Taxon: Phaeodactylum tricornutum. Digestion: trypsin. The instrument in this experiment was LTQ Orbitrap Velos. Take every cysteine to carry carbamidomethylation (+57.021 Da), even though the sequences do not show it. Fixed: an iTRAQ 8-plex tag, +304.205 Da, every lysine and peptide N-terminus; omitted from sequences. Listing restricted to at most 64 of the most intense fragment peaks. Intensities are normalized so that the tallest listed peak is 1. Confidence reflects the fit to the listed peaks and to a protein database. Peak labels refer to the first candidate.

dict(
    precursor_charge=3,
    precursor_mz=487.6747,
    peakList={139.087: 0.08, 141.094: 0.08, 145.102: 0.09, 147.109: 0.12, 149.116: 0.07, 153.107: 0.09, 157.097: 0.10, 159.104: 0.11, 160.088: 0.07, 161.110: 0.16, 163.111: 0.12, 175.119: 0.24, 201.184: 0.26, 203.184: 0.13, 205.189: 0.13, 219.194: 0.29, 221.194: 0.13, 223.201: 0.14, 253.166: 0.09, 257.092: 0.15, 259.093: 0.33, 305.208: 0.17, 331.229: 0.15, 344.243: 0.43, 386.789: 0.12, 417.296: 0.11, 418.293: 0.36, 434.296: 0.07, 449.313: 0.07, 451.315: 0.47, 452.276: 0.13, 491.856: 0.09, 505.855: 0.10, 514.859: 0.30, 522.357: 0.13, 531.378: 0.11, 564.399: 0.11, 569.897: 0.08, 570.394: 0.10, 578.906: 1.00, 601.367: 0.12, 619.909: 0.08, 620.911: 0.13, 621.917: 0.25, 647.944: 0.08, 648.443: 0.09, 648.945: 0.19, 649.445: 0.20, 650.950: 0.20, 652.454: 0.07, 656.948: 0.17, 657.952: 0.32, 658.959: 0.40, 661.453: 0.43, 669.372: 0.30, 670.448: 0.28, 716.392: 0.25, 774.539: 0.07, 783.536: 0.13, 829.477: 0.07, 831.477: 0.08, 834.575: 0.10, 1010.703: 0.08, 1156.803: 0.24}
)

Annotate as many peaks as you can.
331.23 y3²⁺ | 344.24 b3²⁺ | 418.29 b1 | 434.30 y1-NH3 | 449.31 b5²⁺ | 451.32 y1 | 505.86 b6²⁺ | 522.36 y6²⁺ | 531.38 b2 | 564.40 y2 | 661.45 y3 | 670.45 b3-NH3 | 774.54 y4 | 783.54 b4-NH3 | 1010.70 b6

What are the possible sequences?
LIRLPIK (prob. 99%)